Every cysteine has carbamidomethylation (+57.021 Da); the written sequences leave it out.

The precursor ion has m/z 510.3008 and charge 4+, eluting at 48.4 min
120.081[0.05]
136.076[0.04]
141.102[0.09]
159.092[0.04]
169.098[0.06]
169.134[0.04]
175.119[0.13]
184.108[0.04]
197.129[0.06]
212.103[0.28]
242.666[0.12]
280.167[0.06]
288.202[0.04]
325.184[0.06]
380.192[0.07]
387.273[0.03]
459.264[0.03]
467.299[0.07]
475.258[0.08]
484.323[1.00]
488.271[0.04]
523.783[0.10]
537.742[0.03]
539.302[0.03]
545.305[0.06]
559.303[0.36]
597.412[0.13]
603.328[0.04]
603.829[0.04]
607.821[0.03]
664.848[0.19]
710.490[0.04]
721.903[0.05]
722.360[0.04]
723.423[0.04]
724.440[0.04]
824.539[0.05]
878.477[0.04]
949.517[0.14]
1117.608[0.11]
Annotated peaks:
y1 +R 175.119
y2 +L 288.202
y3 +V 387.273
y4 +P 484.323
y4^2+ 242.666
y5 +L 597.412
y6 +L 710.490
y7 +N 824.539
b7 878.477
b8 +A 949.517
b8^2+ 475.258
b9^2+ +P 523.783
b10 +A 1117.608
b10^2+ 559.303
b11^2+ +P 607.821
b12^2+ +N 664.848
y4-17 467.299
AP-28 internal 141.102
AP internal 169.098
PV-28 internal 169.134
PN-28 internal 184.108
PV internal 197.129
PN internal 212.103
PNL internal 325.184
PAPN internal 380.192
Rank 1: HQKIIEEAPAPNLLPVLR
Confidence in the match: 99%
Modifications: none | Elemental formula: C93H156N26O25 | Precursor error: +0.3 ppm | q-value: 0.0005 | From protein: Biotin carboxylase (lpg1829, Q5ZUG9) | Protein positions: 258-275 | Organism: Legionella pneumophila | Residues whose order the peaks leave open: H1-E7

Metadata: The study's record names Legionella pneumophila subsp. pneumophila and Legionella pneumophila subsp. pneumophila str. Philadelphia 1. The sample: strain: Philadelphia 1 (ATCC 33152); extract: StrepXT affinity purification, SDS-PAGE gel band. The peptides come from proteins digested with trypsin. Note that the instrument was Orbitrap Exploris 240.